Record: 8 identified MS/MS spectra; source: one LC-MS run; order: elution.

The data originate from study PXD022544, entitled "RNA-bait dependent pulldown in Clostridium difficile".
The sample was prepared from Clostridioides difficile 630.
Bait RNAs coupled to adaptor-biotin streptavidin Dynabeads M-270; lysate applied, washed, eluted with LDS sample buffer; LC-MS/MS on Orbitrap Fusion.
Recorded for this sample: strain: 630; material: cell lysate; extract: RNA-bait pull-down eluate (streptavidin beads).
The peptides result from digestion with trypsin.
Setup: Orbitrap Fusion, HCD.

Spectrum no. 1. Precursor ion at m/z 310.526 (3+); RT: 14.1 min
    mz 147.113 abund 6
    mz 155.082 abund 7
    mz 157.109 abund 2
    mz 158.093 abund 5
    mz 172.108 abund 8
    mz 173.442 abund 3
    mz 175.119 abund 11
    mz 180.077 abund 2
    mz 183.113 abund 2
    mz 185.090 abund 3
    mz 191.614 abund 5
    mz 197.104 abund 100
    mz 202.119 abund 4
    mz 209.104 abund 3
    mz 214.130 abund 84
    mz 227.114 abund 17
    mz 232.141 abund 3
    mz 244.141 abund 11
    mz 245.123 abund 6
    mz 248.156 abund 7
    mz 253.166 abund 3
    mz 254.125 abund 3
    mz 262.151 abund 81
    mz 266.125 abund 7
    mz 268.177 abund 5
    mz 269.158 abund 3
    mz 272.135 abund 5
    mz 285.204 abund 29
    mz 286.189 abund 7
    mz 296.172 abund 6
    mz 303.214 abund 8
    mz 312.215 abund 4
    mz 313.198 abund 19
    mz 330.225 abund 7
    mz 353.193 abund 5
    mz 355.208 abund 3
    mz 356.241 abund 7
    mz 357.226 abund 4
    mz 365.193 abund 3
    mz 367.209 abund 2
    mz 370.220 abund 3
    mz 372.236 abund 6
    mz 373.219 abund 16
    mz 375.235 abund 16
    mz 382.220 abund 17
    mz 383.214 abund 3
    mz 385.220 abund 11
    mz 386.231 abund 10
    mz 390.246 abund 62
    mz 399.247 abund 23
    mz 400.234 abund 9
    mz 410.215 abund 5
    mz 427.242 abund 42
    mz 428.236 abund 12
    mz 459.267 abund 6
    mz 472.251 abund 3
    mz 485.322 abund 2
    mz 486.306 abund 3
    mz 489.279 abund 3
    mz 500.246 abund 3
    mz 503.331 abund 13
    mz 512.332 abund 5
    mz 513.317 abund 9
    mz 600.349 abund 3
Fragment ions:
  147.113 y1
  303.214 y2
  390.246 y3
  503.331 y4
  214.130 b2
  313.198 b3
  427.242 b4
  286.189 y2-NH3
  372.236 y3-H2O
  373.219 y3-NH3
  485.322 y4-H2O
  486.306 y4-NH3
  600.349 y5-NH3
  197.104 b2-NH3
  296.172 b3-NH3
  410.215 b4-NH3
  262.151 b5-NH3^2
  285.204 a3
  399.247 a4
  244.141 int SR
  357.226 int LSR
  370.220 int RVN
Likeliest peptide: GRVNLSRK
P(correct): 99%
PTMs: none
Molecular formula: C38H72N16O11
Calculated monoisotopic mass: 928.5566 Da

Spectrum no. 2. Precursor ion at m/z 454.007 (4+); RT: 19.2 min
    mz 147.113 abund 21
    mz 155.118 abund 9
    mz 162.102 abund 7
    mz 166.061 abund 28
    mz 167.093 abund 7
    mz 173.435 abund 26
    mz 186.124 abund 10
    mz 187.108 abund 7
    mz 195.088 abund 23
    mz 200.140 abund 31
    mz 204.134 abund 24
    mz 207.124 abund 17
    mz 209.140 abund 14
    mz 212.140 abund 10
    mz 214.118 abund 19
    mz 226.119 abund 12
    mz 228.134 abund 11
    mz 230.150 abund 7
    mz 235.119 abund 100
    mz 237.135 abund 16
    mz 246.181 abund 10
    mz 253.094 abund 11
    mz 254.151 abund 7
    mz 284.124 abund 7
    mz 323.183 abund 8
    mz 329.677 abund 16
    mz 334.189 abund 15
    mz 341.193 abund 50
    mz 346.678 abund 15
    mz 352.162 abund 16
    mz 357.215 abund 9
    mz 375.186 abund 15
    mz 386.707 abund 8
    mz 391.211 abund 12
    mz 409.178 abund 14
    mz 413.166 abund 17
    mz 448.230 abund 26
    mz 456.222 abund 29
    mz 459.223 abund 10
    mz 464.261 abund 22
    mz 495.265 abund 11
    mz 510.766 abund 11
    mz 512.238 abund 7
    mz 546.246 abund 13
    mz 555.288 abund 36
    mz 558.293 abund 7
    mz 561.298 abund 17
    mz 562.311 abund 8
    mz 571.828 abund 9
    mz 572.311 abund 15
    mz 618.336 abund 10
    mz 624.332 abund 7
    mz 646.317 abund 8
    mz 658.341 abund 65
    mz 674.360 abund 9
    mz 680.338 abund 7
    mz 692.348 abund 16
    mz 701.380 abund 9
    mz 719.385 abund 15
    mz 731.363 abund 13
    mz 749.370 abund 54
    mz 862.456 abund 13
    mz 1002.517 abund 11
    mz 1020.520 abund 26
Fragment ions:
  147.113 y1
  246.181 y2
  561.298 y5
  658.341 y6
  329.677 y6^2
  571.828 y10^2
  187.108 b2
  558.293 b5
  357.215 y3-H2O
  284.124 b3-NH3
Likeliest peptide: VSNKEIKDLKPGEEVK
P(correct): 90%
PTMs: none
Molecular formula: C79H137N21O27
Calculated monoisotopic mass: 1811.9993 Da
Apparently also in the isolation window: TKPHVNIGTIGHVDHGK [z=4] - y2 204.134, b2 230.150, y3 341.193, y4 456.222, b4 464.261, y5 555.288, y6 692.348, y7 749.370, y8 862.456, y10 1020.520

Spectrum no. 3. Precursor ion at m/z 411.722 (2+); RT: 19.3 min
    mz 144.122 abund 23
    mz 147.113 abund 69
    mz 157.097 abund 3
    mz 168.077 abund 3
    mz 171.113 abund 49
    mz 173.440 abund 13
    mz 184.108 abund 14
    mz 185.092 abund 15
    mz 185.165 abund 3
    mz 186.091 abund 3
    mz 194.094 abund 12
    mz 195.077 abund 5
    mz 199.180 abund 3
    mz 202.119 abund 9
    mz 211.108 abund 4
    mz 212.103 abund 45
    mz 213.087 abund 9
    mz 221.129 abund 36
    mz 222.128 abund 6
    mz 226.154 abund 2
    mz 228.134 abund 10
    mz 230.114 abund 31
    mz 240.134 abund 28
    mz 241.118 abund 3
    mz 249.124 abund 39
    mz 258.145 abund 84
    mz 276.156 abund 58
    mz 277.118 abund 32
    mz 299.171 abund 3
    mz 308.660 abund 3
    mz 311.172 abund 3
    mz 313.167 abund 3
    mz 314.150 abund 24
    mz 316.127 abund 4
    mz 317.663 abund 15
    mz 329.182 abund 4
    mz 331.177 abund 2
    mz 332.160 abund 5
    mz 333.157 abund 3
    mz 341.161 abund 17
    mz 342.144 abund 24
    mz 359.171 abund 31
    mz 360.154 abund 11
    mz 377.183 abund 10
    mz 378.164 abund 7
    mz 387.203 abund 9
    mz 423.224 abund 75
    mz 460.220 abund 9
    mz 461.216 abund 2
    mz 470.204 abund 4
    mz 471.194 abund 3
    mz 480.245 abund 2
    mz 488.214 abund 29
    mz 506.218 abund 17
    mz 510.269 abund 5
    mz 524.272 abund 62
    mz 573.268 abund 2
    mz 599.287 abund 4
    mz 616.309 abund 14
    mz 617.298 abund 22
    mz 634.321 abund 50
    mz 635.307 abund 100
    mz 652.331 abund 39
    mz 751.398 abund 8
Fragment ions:
  147.113 y1
  276.156 y2
  423.224 y3
  524.272 y4
  652.331 y5
  751.398 y6
  171.113 b2
  299.171 b3
  258.145 y2-H2O
  634.321 y5-H2O
  635.307 y5-NH3
  317.663 y5-H2O^2
  202.119 int QT-CO
  212.103 int QT-H2O
  221.129 int TF-CO
  228.134 int VQ
  230.114 int QT
  249.124 int TF
  277.118 int FE
  311.172 int VQT-H2O
  329.182 int VQT
  359.171 int QTF-H2O
  360.154 int TFE-H2O
  377.183 int QTF
  378.164 int TFE
Likeliest peptide: AVQTFEK
P(correct): 99%
PTMs: none
Molecular formula: C37H59N9O12
Calculated monoisotopic mass: 821.4283 Da

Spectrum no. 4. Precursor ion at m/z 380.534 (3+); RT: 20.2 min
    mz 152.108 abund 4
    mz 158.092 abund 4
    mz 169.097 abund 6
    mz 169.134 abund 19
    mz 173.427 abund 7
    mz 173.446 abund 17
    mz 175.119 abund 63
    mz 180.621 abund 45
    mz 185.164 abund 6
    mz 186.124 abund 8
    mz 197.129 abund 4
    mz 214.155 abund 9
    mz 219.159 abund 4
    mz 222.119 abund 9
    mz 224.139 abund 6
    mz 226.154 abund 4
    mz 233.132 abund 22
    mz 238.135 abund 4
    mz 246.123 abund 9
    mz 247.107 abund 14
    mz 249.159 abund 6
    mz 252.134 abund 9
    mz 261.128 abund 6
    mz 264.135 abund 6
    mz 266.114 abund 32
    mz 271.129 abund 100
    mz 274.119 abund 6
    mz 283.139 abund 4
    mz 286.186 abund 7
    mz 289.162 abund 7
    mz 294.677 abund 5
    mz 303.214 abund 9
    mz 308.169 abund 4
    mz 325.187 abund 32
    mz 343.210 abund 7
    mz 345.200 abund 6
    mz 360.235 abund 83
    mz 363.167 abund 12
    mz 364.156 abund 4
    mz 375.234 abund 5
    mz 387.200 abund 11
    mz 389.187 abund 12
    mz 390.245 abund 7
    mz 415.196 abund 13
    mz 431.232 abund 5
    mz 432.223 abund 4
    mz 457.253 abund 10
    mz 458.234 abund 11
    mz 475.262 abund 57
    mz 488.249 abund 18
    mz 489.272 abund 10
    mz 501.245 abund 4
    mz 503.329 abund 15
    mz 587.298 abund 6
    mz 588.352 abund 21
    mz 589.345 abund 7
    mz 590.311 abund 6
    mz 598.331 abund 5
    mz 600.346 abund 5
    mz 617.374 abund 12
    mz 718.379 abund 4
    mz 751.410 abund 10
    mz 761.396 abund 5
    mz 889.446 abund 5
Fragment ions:
  175.119 y1
  303.214 y2
  152.108 y2^2
  360.235 y3
  180.621 y3^2
  475.262 y4
  238.135 y4^2
  588.352 y5
  294.677 y5^2
  751.410 y6
  261.128 b2
  389.187 b3
  158.092 y1-NH3
  286.186 y2-NH3
  343.210 y3-NH3
  457.253 y4-H2O
  458.234 y4-NH3
  431.232 y7-H2O^2
  197.129 b2-CH4SO
  325.187 b3-CH4SO
  488.249 b4-CH4SO
  233.132 a2
  186.124 int GK
Likeliest peptide: M[Oxidation]IQYIDGKR
P(correct): 99%
PTMs: oxidation on M1
Molecular formula: C49H82N14O15S
Calculated monoisotopic mass: 1138.5805 Da

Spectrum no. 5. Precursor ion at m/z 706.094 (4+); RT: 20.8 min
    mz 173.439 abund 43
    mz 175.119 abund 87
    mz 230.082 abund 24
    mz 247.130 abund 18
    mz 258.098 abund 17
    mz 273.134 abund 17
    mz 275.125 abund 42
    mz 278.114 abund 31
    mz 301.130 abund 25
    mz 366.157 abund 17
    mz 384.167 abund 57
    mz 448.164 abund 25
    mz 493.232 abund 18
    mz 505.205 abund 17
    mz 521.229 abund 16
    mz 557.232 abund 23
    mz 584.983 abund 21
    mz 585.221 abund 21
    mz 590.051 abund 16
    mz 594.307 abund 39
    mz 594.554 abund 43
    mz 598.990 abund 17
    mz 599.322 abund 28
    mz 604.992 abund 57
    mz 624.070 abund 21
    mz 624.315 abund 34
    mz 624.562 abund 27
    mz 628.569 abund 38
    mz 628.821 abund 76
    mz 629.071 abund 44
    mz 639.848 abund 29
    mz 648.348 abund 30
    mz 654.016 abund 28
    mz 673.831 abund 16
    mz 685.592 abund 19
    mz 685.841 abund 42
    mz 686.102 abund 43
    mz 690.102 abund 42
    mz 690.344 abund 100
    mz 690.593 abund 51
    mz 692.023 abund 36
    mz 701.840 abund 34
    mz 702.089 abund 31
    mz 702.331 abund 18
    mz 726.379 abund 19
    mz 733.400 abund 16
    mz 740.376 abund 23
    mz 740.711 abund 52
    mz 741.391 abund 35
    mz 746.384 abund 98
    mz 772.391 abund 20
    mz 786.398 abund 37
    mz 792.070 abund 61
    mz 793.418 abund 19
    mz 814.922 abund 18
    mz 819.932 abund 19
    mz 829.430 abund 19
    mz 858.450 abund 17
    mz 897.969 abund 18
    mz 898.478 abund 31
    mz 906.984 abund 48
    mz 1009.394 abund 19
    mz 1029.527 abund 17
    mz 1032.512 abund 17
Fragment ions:
  175.119 y1
  648.348 y12^2
  858.450 y16^2
  906.984 y17^2
  604.992 y17^3
  654.016 y18^3
  692.023 y19^3
  746.384 y20^3
  792.070 y21^3
  594.307 y21^4
  628.569 y22^4
  448.164 b3
  585.221 b4
  1009.394 b7
  505.205 b7^2
  639.848 y12-NH3^2
  897.969 y17-H2O^2
  898.478 y17-NH3^2
  384.167 b3-CH4SO
  521.229 b4-CH4SO
  557.232 a4
  701.840 precursor-NH3^4
  594.554 y21^4+i
  628.821 y22^4+i
  629.071 y22^4+2i
  702.089 precursor-NH3^4+i
Likeliest peptide: YM[Oxidation]HHYNFPAYSVGEARPSRGPGRR
P(correct): 90%
PTMs: oxidation on M2
Molecular formula: C124H181N41O34S
Calculated monoisotopic mass: 2820.3415 Da

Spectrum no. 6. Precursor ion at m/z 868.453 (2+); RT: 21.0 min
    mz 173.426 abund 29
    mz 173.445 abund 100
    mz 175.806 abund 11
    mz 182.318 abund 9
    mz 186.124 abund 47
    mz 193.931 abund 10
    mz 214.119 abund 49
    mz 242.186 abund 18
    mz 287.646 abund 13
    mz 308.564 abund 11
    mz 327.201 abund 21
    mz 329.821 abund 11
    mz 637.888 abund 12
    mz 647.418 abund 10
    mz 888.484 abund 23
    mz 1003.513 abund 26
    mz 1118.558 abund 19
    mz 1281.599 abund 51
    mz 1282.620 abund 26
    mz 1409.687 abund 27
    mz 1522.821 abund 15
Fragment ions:
  888.484 y7
  1003.513 y8
  1118.558 y9
  1281.599 y10
  1409.687 y11
  214.119 b2
  327.201 b3
  186.124 a2
  242.186 int LK
Likeliest peptide: NVLKYDDTINEQRK
P(correct): 90%
PTMs: none
Molecular formula: C74H122N22O26
Calculated monoisotopic mass: 1734.8901 Da

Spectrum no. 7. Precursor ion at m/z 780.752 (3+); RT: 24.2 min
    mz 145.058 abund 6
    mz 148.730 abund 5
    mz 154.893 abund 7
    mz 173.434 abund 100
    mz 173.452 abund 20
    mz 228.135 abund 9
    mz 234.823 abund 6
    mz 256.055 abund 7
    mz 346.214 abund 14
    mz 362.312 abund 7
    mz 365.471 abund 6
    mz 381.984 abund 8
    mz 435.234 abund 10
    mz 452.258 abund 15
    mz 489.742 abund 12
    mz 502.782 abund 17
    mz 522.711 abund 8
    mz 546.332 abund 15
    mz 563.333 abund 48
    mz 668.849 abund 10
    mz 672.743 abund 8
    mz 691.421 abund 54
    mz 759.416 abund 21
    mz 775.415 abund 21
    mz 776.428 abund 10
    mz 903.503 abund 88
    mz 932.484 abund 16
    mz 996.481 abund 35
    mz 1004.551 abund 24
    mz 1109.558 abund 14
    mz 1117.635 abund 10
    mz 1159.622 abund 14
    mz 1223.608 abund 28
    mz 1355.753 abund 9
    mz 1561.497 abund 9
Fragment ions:
  563.333 y4
  691.421 y5
  346.214 y5^2
  903.503 y7
  452.258 y7^2
  1004.551 y8
  502.782 y8^2
  1117.635 y9
  546.332 b4
  996.481 b8
  1109.558 b9
  1223.608 b10
  668.849 b11^2
  932.484 b8-CH4SO
  489.742 b8-H2O^2
  759.416 precursor-CH4SO^3
  228.135 int LN
Likeliest peptide: RILYSM[Oxidation]SELNLTPDKPYRK
P(correct): 90%
PTMs: oxidation on M6
Molecular formula: C104H170N28O31S
Calculated monoisotopic mass: 2339.2308 Da

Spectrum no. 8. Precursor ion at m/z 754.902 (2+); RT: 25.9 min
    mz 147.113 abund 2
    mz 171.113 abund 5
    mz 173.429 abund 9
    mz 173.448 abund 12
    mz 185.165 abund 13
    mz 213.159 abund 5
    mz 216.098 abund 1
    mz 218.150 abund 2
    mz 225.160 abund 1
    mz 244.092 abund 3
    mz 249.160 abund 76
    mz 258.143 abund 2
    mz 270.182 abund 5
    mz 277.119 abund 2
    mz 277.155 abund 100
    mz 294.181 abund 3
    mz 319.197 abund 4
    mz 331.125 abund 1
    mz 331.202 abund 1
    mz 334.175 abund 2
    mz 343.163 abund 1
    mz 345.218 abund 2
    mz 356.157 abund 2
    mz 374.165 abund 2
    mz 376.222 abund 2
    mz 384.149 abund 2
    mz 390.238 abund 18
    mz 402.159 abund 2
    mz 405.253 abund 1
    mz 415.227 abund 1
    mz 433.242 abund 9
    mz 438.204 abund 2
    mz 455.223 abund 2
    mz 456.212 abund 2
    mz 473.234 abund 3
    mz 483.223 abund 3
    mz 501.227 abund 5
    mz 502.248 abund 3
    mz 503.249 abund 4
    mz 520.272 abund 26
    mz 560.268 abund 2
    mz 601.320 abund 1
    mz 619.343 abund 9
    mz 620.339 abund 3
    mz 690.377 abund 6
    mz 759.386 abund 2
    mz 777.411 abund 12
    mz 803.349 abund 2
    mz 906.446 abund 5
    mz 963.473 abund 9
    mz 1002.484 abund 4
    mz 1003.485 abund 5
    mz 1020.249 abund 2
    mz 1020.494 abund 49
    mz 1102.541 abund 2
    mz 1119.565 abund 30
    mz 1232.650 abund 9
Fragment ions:
  147.113 y1
  218.150 y2
  319.197 y3
  433.242 y4
  520.272 y5
  619.343 y6
  690.377 y7
  777.411 y8
  906.446 y9
  963.473 y10
  1020.494 y11
  1119.565 y12
  1232.650 y13
  277.155 b2
  390.238 b3
  415.227 y4-H2O
  503.249 y5-NH3
  473.234 y10-H2O^2
  1002.484 y11-H2O
  1102.541 y12-NH3
  249.160 a2
  171.113 int AV
  185.165 int IV-CO
  213.159 int IV
  216.098 int NT
  244.092 int GGE
  258.143 int SAV
  270.182 int IVG
  331.125 int GGES
  343.163 int VGGE
  374.165 int SNTA
  376.222 int YIV
  1003.485 y11-H2O+i
Likeliest peptide: IYIVGGESAVSNTAK
P(correct): 99%
PTMs: none
Molecular formula: C66H109N17O23
Calculated monoisotopic mass: 1507.7882 Da